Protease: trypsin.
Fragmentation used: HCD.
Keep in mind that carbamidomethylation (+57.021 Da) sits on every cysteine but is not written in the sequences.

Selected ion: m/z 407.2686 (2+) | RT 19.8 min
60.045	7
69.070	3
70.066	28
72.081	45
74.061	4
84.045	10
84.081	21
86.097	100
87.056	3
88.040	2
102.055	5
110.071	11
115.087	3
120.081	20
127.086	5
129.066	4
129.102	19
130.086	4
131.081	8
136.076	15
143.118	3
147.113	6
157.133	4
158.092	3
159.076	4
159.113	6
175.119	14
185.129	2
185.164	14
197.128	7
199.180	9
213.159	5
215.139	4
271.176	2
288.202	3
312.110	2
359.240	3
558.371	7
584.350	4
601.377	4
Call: VLAK[Carbamyl]ALR
Certainty: low
Precursor neutral mass: 812.523 Da
What each peak is: 72.081 [Imm-V]; 86.097 [Imm-L/I]; 157.133 [int(LA-CO)]; 158.092 [y1-NH3]; 175.119 [y1]; 185.129 [int(LA)]; 185.164 [a2]; 213.159 [b2]; 271.176 [y2-NH3]; 288.202 [y2]; 359.240 [y3]; 584.350 [y5-NH3]; 601.377 [y5]